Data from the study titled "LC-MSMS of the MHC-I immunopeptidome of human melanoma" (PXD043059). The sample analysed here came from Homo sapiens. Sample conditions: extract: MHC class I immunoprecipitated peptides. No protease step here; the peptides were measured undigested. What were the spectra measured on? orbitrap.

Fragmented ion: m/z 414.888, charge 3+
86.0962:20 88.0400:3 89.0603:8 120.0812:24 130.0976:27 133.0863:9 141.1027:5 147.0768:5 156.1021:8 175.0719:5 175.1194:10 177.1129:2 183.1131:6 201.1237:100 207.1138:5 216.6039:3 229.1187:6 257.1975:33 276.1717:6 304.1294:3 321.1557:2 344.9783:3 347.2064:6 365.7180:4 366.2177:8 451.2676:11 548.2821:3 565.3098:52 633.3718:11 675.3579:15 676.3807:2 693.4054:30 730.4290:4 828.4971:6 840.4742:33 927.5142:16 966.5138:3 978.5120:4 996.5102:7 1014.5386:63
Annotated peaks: [(86.0962, "L/I immonium"), (88.0400, "a1"), (120.0812, "F immonium"), (147.0768, "int(SS-28)"), (175.0719, "int(SS)"), (175.1194, "y1"), (201.1237, "a2"), (229.1187, "b2"), (276.1717, "int(FK)"), (321.1557, "y2-17"), (347.2064, "y5^2"), (451.2676, "y3"), (548.2821, "y4-17"), (565.3098, "y4"), (676.3807, "y5-17"), (693.4054, "y5"), (840.4742, "y6"), (927.5142, "y7"), (1014.5386, "y8")]
Candidate: DISSFKNIYR (99%)
Molecular formula: C56H87N15O17; Theoretical neutral mass: 1241.6404 Da; Matched intensity: 70%; Bonds covered: 7 of 9; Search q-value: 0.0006; Source protein: DCN1-like protein 5 (DCUN1D5, Q9BTE7); Location: 134-143; Precursor neutral mass: 1241.642 Da; Stretches of unproven order: D1-I2, I8-Y9